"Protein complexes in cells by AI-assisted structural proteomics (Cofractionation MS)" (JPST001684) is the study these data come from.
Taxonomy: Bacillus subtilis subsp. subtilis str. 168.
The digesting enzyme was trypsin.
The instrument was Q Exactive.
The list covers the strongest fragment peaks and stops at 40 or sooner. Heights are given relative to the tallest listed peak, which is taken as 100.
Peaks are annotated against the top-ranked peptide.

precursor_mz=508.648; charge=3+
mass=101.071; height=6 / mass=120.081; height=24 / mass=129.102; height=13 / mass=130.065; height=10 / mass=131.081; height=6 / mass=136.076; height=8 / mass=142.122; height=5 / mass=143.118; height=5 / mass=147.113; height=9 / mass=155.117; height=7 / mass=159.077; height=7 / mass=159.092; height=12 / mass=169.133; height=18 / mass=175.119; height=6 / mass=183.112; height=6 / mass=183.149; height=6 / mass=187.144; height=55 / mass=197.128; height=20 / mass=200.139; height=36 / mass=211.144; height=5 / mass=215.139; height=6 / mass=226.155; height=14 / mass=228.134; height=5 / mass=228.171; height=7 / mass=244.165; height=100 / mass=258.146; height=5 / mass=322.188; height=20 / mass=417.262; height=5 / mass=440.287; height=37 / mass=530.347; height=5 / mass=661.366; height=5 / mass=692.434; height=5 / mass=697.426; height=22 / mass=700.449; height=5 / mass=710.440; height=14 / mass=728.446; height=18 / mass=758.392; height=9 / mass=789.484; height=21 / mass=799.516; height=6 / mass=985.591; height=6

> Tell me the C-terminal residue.
Lysine, symbol K.

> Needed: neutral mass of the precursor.
M = (m/z − 1.00728) × 3 = 1522.922 Da.

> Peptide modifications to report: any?
Negative.

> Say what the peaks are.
{"147.113": "y1 +K", "244.165": "y2 +P", "440.287": "y4 +PV", "697.426": "y7 +SAV", "417.262": "b3 +LFR", "530.347": "b4 +L", "728.446": "b6 +PT", "985.591": "b9 +VSA", "129.102": "y1-H2O", "226.155": "y2-H2O", "710.440": "b6-H2O", "700.449": "a6", "131.081": "SA-CO internal", "159.077": "SA internal", "169.133": "VP-CO internal", "183.149": "LP-CO internal", "197.128": "VP internal", "211.144": "LP internal", "258.146": "VSA internal", "120.081": "Imm-F"}

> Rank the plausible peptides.
#1 LFRLPTVSAVPVPK - secure, 99%

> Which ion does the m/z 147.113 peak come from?
m/z: 147.113 | Ion: y1 | Description: the last residue (K), charge 1+

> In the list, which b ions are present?
b3, b4, b6 and b9.